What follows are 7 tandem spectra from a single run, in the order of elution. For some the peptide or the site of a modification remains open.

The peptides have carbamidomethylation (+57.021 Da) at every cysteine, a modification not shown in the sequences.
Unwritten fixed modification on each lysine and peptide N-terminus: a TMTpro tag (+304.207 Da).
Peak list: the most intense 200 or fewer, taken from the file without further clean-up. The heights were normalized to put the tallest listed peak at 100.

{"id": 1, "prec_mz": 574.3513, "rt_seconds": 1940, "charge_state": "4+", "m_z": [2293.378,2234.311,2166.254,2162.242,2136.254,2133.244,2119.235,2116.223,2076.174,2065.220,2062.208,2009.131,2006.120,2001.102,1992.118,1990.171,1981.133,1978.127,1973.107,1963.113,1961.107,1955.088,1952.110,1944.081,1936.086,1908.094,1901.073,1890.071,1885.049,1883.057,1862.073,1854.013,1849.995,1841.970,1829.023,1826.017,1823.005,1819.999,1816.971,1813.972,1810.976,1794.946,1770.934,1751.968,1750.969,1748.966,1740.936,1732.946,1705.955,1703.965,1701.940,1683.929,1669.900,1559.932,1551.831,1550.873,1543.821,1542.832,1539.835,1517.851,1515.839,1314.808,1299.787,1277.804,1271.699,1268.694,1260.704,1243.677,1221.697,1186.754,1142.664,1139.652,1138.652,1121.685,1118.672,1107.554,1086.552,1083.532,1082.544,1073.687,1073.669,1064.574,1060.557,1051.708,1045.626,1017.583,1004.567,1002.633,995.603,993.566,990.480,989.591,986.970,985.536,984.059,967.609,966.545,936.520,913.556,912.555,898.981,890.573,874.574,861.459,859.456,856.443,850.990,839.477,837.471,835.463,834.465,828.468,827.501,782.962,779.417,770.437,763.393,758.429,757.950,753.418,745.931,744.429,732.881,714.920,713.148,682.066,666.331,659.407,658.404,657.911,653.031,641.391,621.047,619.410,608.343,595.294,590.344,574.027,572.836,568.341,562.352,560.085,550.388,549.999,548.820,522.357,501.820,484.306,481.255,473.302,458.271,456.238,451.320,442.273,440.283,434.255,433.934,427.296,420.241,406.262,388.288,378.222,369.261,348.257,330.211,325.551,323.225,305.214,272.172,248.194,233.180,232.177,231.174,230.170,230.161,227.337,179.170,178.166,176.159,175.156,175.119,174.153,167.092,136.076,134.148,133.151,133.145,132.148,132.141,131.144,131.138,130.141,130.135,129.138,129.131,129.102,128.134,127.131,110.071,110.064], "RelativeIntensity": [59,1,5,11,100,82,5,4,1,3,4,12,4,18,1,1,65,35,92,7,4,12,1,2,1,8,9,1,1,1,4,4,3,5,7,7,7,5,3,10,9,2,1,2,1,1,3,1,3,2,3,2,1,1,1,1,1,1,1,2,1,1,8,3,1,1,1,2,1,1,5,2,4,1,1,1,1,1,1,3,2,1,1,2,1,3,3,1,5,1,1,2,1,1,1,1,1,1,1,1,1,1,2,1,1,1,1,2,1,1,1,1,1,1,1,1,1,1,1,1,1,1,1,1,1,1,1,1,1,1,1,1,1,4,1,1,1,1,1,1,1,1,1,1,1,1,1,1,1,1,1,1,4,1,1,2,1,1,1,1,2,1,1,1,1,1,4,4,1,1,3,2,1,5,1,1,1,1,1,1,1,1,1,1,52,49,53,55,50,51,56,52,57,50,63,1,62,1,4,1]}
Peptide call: EKEPEKPAK with a sodium ion in place of a proton (+21.982 Da); the site is not settled [about even]
Peak labels: 127.131 tag reporter, 128.134 tag reporter, 129.131 tag reporter, 129.138 tag reporter, 130.135 tag reporter, 130.141 tag reporter, 131.138 tag reporter, 131.144 tag reporter, 132.141 tag reporter, 132.148 tag reporter, 133.145 tag reporter, 133.151 tag reporter, 134.148 tag reporter, 305.214 intact tag, 406.262 a1, 433.934 y6^3, 434.255 b1, 451.320 y1, 522.357 y2, 619.410 y3, 621.047 y8^3, 641.391 y6-H2O^2, 714.920 y7^2, 967.609 a3, 995.603 b3, 1051.708 y4, 1243.677 b5, 1299.787 y6

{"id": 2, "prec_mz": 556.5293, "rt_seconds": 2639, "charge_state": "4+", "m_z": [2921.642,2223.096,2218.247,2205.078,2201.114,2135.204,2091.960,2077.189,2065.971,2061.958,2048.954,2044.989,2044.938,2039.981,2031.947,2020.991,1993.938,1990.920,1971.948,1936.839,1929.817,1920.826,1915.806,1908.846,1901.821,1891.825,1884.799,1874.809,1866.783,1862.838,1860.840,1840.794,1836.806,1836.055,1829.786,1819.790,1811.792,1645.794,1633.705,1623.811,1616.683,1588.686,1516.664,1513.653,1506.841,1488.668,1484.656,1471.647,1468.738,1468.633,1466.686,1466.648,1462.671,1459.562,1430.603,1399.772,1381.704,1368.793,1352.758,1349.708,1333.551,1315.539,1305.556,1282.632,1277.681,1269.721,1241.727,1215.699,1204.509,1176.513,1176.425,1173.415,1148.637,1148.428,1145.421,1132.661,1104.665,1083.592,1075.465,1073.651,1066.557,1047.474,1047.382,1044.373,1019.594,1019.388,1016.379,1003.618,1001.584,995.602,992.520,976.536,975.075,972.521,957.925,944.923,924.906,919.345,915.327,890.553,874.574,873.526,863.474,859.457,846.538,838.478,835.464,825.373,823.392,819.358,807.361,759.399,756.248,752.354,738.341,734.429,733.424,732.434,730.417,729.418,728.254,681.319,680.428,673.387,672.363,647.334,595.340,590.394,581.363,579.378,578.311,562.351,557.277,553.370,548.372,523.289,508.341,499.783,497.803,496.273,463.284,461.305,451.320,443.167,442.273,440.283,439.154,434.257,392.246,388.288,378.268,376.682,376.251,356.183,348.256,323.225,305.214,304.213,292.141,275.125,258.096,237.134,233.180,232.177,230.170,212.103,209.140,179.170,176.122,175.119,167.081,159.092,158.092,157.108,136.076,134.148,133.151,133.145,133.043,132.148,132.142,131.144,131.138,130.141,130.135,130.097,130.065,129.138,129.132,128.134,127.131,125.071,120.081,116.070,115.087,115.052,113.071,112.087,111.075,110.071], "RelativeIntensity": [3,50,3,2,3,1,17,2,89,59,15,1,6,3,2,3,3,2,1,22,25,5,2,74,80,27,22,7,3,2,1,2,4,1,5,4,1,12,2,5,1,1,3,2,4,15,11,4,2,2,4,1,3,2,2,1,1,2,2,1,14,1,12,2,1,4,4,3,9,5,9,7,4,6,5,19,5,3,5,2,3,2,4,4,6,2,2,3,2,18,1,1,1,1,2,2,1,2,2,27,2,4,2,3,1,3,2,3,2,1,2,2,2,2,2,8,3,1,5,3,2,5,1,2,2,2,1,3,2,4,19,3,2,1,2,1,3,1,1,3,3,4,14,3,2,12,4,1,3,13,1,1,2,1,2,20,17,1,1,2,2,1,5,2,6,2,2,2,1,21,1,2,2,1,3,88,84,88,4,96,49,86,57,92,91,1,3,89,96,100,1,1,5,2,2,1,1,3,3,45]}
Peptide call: SADCSVEEEPWKR plus a sodium ion in place of a proton (+21.982 Da), site not determined [about even]
Peak labels: 112.087 immonium R-NH3, 127.131 tag reporter, 128.134 tag reporter, 129.132 tag reporter, 129.138 tag reporter, 130.135 tag reporter, 130.141 tag reporter, 131.138 tag reporter, 131.144 tag reporter, 132.142 tag reporter, 132.148 tag reporter, 133.043 immonium C(cam), 133.145 tag reporter, 133.151 tag reporter, 134.148 tag reporter, 157.108 y1-H2O, 158.092 y1-NH3, 159.092 immonium W, 175.119 y1, 176.122 y1 iso1, 304.213 y2^2, 305.214 intact tag, 392.246 b1, 463.284 b2, 578.311 b3, 590.394 y2-NH3, 738.341 b4, 807.361 b5-H2O, 825.373 b5, 873.526 y4-NH3, 890.553 y4, 1001.584 y5-H2O, 1019.594 y5, 1047.474 a7, 1075.465 b7, 1148.637 y6, 1176.513 a8, 1204.509 b8, 1282.632 y7-NH3, 1305.556 a9, 1315.539 b9-H2O, 1333.551 b9, 1381.704 y8-NH3, 1430.603 b10, 1468.738 y9-NH3, 1588.686 a11, 1616.683 b11, 1645.794 y10, 2031.947 b12-NH3, 2223.096 p

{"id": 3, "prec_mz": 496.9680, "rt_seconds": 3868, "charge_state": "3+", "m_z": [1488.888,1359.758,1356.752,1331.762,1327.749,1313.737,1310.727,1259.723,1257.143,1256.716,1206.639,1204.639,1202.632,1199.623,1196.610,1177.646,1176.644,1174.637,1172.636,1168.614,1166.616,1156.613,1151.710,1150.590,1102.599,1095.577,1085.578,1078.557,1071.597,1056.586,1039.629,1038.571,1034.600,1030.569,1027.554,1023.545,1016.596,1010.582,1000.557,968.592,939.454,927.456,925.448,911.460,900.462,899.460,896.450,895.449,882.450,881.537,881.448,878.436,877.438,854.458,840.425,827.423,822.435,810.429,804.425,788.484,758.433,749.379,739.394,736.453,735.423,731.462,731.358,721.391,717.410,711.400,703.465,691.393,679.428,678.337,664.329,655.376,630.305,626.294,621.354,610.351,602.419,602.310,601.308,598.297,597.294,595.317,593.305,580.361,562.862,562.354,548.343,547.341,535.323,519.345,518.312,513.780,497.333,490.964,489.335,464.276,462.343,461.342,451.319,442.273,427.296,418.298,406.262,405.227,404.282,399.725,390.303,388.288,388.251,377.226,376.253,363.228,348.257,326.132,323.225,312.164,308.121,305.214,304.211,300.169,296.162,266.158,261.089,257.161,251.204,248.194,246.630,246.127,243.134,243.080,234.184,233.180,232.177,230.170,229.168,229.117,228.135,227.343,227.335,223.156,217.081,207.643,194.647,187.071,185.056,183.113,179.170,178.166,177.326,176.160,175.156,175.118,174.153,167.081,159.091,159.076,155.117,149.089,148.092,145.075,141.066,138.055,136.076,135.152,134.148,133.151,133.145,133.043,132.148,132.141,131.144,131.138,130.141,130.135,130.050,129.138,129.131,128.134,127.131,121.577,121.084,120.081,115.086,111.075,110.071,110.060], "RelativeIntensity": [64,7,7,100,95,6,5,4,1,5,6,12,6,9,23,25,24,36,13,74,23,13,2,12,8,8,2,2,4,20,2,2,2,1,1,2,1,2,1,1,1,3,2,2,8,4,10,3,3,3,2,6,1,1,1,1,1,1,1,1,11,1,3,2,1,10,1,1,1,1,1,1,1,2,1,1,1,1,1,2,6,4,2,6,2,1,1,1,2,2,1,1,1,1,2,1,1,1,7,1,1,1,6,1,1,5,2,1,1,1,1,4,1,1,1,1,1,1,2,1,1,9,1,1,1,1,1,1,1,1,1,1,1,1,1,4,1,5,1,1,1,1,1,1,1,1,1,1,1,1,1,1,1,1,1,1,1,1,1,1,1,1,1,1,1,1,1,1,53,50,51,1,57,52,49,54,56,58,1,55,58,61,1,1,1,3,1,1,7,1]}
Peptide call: LALEGVEK and a sodium ion in place of a proton (+21.982 Da), position not fixed by the fragments [about even]
Peak labels: 127.131 tag reporter, 128.134 tag reporter, 129.131 tag reporter, 129.138 tag reporter, 130.135 tag reporter, 130.141 tag reporter, 131.138 tag reporter, 131.144 tag reporter, 132.141 tag reporter, 132.148 tag reporter, 133.145 tag reporter, 133.151 tag reporter, 134.148 tag reporter, 135.152 tag reporter, 305.214 intact tag, 390.303 a1, 418.298 b1, 451.319 y1, 461.342 a2, 489.335 b2, 490.964 p-H2O^3, 562.354 y2-H2O, 580.361 y2, 602.419 b3, 679.428 y3, 736.453 y4, 1000.557 y6, 1010.582 a7, 1038.571 b7, 1071.597 y7, 1488.888 p

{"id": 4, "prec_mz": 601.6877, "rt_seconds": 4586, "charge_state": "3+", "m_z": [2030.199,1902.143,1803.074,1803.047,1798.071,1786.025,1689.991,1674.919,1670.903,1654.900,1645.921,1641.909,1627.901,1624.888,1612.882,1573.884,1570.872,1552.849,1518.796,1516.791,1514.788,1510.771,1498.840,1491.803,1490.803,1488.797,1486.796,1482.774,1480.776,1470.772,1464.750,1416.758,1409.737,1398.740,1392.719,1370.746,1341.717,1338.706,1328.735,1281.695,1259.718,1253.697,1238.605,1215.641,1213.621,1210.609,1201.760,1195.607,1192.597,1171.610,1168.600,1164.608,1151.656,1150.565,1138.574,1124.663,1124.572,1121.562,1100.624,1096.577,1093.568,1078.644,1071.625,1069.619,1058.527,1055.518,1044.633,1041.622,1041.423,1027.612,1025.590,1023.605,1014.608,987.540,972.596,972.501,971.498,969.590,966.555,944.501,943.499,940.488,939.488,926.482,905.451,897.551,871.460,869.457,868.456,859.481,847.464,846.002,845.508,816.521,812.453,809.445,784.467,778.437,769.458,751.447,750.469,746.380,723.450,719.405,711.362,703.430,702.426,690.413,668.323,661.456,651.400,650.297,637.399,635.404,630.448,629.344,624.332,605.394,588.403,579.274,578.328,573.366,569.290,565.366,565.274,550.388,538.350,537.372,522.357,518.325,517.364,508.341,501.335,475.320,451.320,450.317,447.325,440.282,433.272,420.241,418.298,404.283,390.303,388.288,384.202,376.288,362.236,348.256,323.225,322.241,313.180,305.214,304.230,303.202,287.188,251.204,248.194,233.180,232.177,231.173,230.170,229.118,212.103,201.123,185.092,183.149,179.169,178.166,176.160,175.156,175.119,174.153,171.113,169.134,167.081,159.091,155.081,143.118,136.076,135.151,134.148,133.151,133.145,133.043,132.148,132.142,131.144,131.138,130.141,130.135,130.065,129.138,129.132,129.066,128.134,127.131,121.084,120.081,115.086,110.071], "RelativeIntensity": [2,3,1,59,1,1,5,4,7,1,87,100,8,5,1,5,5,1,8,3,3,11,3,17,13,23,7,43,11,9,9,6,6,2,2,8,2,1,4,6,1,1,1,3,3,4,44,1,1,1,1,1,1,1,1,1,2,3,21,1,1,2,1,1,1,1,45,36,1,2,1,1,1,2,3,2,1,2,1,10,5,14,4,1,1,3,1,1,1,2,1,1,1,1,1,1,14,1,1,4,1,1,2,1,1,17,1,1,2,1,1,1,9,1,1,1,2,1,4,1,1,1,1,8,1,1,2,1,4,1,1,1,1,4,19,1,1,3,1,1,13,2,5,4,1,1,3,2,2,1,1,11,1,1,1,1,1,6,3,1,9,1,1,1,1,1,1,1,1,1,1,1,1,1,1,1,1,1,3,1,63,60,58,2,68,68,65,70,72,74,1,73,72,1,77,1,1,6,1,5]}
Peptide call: GILDIQSVEAK with a sodium ion in place of a proton (+21.982 Da) (unlocalised) [about even]
Peak labels: 127.131 tag reporter, 128.134 tag reporter, 129.132 tag reporter, 129.138 tag reporter, 130.135 tag reporter, 130.141 tag reporter, 131.138 tag reporter, 131.144 tag reporter, 132.142 tag reporter, 132.148 tag reporter, 133.145 tag reporter, 133.151 tag reporter, 134.148 tag reporter, 135.151 tag reporter, 305.214 intact tag, 362.236 b1, 447.325 a2, 451.320 y1, 475.320 b2, 522.357 y2, 588.403 b3, 703.430 b4, 816.521 b5, 859.481 y5, 987.540 y6, 1100.624 y7, 1215.641 y8, 1253.697 a9, 1281.695 b9, 1328.735 y9, 1803.047 p

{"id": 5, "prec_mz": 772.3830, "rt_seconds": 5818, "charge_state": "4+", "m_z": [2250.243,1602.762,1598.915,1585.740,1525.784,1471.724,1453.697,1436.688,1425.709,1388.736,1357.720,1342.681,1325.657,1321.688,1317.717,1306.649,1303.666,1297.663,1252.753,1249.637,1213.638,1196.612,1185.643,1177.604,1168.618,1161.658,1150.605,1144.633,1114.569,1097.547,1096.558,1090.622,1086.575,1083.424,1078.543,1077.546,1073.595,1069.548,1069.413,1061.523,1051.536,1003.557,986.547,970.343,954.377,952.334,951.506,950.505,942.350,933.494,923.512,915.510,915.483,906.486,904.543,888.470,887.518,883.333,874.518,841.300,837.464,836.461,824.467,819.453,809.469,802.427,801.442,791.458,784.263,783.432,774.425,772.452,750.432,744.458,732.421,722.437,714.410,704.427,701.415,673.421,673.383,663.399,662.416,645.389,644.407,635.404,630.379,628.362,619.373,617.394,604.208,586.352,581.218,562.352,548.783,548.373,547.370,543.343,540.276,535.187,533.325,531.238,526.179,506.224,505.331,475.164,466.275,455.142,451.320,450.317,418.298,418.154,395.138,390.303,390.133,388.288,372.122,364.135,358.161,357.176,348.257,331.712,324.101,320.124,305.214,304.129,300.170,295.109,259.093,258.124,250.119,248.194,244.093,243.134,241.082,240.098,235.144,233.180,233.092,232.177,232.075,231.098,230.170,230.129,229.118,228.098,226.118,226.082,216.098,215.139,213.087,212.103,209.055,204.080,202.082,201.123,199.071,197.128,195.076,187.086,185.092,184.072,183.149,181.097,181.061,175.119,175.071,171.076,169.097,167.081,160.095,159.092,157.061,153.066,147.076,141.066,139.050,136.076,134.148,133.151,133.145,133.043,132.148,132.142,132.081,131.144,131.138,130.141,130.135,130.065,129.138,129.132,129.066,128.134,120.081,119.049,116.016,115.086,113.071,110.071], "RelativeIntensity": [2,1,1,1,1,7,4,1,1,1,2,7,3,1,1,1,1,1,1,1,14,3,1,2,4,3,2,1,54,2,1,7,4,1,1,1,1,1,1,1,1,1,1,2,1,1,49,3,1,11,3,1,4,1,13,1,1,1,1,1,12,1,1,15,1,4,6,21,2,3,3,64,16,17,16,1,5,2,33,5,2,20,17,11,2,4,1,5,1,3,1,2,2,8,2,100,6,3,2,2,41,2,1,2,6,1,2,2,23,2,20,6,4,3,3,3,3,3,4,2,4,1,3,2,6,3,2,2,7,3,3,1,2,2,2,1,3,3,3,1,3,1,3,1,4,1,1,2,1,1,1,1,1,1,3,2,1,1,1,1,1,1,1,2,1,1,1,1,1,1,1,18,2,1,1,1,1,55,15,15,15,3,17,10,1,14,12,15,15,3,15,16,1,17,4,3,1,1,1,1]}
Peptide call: LSGTSSNYVEEMYCAWLENPK [almost certain]
Calculated mass: 3085.5022 Da
Precursor error: +0.2 ppm
Source protein: 2-oxoglutarate dehydrogenase complex component E1 (Ogdh, Q5XI78)
Residues: 50-70
Peak labels: 128.134 tag reporter, 129.132 tag reporter, 129.138 tag reporter, 130.135 tag reporter, 130.141 tag reporter, 131.138 tag reporter, 131.144 tag reporter, 132.142 tag reporter, 132.148 tag reporter, 133.043 immonium C(cam), 133.145 tag reporter, 133.151 tag reporter, 134.148 tag reporter, 136.076 immonium Y, 147.076 internal-SS-CO, 157.061 internal-SS-H2O, 159.092 immonium W, 160.095 immonium W iso1, 175.071 internal-SS, 184.072 internal-SN-H2O, 201.123 internal-VE-CO, 202.082 internal-SN, 204.080 internal-CA-CO, 212.103 internal-NP, 215.139 internal-LE-CO, 216.098 internal-EN-CO, 226.082 internal-EN-H2O, 229.118 internal-VE, 230.129 internal-AW-CO, 231.098 internal-EE-CO, 232.075 internal-CA, 241.082 internal-EE-H2O, 243.134 internal-LE, 244.093 internal-EN, 258.124 internal-AW, 259.093 internal-EE, 295.109 internal-MY, 300.170 internal-WL, 305.214 intact tag, 324.101 internal-YC, 331.712 y3^2, 357.176 internal-LEN, 358.161 internal-VEE, 372.122 internal-EEM-H2O, 390.133 internal-EEM, 390.303 a1, 395.138 internal-YCA, 418.154 internal-CAW, 418.298 b1, 451.320 y1, 455.142 internal-MYC, 505.331 b2, 506.224 internal-NYVE, 526.179 internal-MYCA, 531.238 internal-CAWL, 548.373 y2, 562.352 b3, 581.218 internal-YCAW, 635.404 a4, 644.407 y3-H2O, 645.389 b4-H2O, 662.416 y3, 663.399 b4, 722.437 a5, 732.421 b5-H2O, 750.432 b5, 774.425 y4-NH3, 791.458 y4, 809.469 a6, 819.453 b6-H2O, 837.464 b6, 887.518 y5-NH3, 904.543 y5, 923.512 a7, 933.494 b7-H2O, 951.506 b7, 1073.595 y6-NH3, 1086.575 a8, 1090.622 y6, 1096.558 b8-H2O, 1097.547 b8-NH3, 1114.569 b8, 1144.633 y7-NH3, 1161.658 y7, 1185.643 a9, 1196.612 b9-NH3, 1213.638 b9, 1321.688 y8, 1325.657 b10-NH3, 1342.681 b10, 1471.724 b11, 1585.740 b12-NH3, 1602.762 b12

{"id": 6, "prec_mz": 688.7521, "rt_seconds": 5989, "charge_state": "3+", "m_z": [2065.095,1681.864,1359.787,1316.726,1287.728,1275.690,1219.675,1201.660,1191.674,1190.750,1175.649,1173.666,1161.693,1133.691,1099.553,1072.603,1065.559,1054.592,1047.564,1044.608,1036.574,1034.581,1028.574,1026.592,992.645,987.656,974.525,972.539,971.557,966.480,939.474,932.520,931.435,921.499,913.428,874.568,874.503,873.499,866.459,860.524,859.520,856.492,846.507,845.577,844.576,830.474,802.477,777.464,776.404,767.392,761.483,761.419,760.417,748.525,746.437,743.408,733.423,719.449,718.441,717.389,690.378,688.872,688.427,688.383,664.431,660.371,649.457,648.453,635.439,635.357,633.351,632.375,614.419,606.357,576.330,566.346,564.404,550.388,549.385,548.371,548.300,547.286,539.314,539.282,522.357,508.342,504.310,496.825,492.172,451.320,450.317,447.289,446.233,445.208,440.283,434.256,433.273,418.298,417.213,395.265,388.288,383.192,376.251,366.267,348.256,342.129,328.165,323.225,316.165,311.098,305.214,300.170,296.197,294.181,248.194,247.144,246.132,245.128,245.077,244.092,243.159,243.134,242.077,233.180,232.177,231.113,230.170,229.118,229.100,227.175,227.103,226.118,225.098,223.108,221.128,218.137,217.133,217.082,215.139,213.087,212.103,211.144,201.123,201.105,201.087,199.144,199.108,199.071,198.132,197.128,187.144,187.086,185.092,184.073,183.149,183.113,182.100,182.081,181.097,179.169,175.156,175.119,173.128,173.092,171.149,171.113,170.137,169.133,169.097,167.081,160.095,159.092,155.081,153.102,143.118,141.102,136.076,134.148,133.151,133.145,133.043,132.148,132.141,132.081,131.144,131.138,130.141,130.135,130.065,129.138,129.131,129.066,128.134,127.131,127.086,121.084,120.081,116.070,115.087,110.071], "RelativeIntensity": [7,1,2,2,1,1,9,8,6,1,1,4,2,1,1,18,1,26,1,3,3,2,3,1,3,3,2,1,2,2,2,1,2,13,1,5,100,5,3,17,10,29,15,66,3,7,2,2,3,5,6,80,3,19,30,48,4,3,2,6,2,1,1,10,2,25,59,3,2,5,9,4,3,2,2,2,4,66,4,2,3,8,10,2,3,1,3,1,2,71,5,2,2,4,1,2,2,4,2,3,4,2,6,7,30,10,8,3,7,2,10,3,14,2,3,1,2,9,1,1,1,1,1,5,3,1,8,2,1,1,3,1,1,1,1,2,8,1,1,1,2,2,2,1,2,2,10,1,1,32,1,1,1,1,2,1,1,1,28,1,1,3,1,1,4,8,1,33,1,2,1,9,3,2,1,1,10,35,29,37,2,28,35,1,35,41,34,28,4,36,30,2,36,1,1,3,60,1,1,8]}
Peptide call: E[-18.0106]MLTLPTFPVVVK [highly likely]
Calculated mass: 2063.2350 Da
Precursor error: -0.3 ppm
Source protein: Synapsin-2 (Syn2, Q63537)
Residues: 258-270
Peak labels: 120.081 immonium F, 121.084 immonium F iso1, 127.131 tag reporter, 128.134 tag reporter, 129.131 tag reporter, 129.138 tag reporter, 130.135 tag reporter, 130.141 tag reporter, 131.138 tag reporter, 131.144 tag reporter, 132.141 tag reporter, 132.148 tag reporter, 133.145 tag reporter, 133.151 tag reporter, 134.148 tag reporter, 169.133 internal-PV-CO, 170.137 internal-PV-CO iso1, 171.113 internal-PT-CO, 171.149 internal-VV-CO, 181.097 internal-PT-H2O, 182.100 internal-PT-H2O iso1, 183.149 internal-LP-CO, 187.144 internal-LT-CO, 197.128 internal-PV, 198.132 internal-PV iso1, 199.108 internal-PT, 199.144 internal-VV, 211.144 internal-LP, 215.139 internal-LT, 217.133 internal-FP-CO, 218.137 internal-FP-CO iso1, 245.128 internal-FP, 246.132 internal-FP iso1, 296.197 internal-PVV, 305.214 intact tag, 395.265 internal-PVVV, 451.320 y1, 496.825 y6^2, 547.286 b2, 550.388 y2, 632.375 a3, 649.457 y3, 660.371 b3, 733.423 a4, 743.408 b4-H2O, 748.525 y4, 761.419 b4, 845.577 y5, 846.507 a5, 856.492 b5-H2O, 874.503 b5, 971.557 b6, 992.645 y6, 1044.608 a7, 1054.592 b7-H2O, 1072.603 b7, 1190.750 y8, 1191.674 a8, 1201.660 b8-H2O, 1219.675 b8, 1316.726 b9

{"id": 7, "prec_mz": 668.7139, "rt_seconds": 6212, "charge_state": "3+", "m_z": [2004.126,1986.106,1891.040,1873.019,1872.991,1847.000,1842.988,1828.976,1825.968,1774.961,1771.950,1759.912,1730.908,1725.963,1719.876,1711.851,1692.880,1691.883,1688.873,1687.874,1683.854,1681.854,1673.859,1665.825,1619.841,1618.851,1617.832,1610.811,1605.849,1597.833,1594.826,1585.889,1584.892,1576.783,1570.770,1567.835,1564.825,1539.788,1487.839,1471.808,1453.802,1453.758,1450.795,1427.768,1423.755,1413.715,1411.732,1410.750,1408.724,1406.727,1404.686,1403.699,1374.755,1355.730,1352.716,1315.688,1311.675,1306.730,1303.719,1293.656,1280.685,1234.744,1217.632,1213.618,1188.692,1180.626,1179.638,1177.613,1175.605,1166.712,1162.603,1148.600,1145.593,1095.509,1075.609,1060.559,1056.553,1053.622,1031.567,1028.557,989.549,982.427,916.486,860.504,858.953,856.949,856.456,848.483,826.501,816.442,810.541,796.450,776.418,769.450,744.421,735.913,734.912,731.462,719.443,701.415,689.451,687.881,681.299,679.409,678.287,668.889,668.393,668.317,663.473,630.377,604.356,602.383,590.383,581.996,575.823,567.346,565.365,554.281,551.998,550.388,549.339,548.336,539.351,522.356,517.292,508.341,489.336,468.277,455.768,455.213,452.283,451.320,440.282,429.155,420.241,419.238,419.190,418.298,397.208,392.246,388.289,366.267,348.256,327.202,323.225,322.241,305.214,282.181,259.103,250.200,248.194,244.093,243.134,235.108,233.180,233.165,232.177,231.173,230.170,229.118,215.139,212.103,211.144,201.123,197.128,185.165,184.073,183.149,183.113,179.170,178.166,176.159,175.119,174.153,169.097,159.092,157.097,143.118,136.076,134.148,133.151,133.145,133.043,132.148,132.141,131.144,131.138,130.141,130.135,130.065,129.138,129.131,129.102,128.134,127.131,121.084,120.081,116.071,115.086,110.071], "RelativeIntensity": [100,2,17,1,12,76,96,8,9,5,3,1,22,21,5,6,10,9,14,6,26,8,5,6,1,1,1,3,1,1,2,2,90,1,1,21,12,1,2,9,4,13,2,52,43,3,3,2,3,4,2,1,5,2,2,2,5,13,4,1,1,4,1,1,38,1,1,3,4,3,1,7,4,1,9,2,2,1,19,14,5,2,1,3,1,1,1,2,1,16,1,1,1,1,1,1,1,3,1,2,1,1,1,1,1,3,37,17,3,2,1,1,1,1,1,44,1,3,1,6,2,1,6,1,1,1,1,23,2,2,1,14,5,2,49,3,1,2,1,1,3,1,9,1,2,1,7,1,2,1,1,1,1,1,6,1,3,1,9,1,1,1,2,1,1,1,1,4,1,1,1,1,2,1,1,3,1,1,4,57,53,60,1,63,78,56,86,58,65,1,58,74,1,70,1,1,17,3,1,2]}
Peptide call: DPLADLNIKDFL plus a sodium ion in place of a proton (+21.982 Da), site not determined [highly likely]
Source protein: Clathrin coat assembly protein AP180 (Snap91, Q05140)
Residues: 904-915
Peak labels: 120.081 immonium F, 121.084 immonium F iso1, 127.131 tag reporter, 128.134 tag reporter, 129.131 tag reporter, 129.138 tag reporter, 130.135 tag reporter, 130.141 tag reporter, 131.138 tag reporter, 131.144 tag reporter, 132.141 tag reporter, 132.148 tag reporter, 133.145 tag reporter, 133.151 tag reporter, 134.148 tag reporter, 282.181 internal-PLA, 305.214 intact tag, 392.246 a1, 397.208 internal-PLAD, 420.241 b1, 517.292 b2, 602.383 a3, 630.377 b3, 687.881 y9^2, 701.415 b4, 735.913 y10-NH3^2, 744.421 y10^2, 816.442 b5, 848.483 y4, 1075.609 y6, 1188.692 y7, 1303.719 y8, 1374.755 y9, 1487.839 y10, 1584.892 y11, 1585.889 y11 iso1, 1725.963 b10, 1873.019 b11, 2004.126 p

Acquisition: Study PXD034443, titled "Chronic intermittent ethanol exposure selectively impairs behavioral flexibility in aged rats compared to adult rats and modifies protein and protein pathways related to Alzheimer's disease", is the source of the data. Species: Rattus norvegicus. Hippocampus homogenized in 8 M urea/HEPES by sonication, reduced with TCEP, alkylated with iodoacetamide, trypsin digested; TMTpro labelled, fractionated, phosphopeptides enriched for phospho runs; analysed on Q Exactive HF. Protein cleavage by trypsin. Acquired on Q Exactive HF.